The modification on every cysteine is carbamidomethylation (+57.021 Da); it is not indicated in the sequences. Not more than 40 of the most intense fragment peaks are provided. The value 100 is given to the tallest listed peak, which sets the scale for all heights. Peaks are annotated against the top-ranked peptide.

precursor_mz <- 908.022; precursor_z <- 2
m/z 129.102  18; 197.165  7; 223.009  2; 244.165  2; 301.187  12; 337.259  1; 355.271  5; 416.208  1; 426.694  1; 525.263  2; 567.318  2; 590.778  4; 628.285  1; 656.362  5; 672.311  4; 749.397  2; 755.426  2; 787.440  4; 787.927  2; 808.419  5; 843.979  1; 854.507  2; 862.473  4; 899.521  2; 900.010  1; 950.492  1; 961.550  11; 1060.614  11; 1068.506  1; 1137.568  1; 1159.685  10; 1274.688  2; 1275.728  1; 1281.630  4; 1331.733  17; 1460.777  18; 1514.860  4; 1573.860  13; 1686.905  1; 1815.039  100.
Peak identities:
- 244.165: y2
- 301.187: y3
- 749.397: y6
- 862.473: y7
- 961.550: y8
- 1060.614: y9
- 1159.685: y10
- 1331.733: y12
- 1460.777: y13
- 1573.860: y14
- 787.440: y14^2
- 843.979: y15^2
- 355.271: b3
- 656.362: b6
- 755.426: b7
- 854.507: b8
- 1514.860: b13
- 129.102: y1-H2O
- 337.259: b3-H2O
- 899.521: precursor-NH3^2
- 1815.039: precursor
Sequences that fit:
- KIIEGDVVVIRYEGPK - confident, 99%
Cleavages seen: 11 of 15; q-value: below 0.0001; Precursor neutral mass: 1814.029 Da; Residues the ladder does not order: G5-D6, R11-E13, P15-K16

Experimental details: Derived from Nitrososphaera viennensis EN76. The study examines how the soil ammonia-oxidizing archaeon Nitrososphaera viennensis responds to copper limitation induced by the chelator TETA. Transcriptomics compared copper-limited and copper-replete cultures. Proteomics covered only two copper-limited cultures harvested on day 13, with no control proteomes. Experimental condition: strain: EN76; material: cells; treatment: copper limitation (TETA chelator); time: 13 days; extract: TRIzol protein extract. The enzyme used for digestion was trypsin. The mass spectrometer used for acquisition was Q Exactive Plus. These are deconvoluted peaks, so an ion of higher charge, the precursor included, can appear at its 1+ m/z.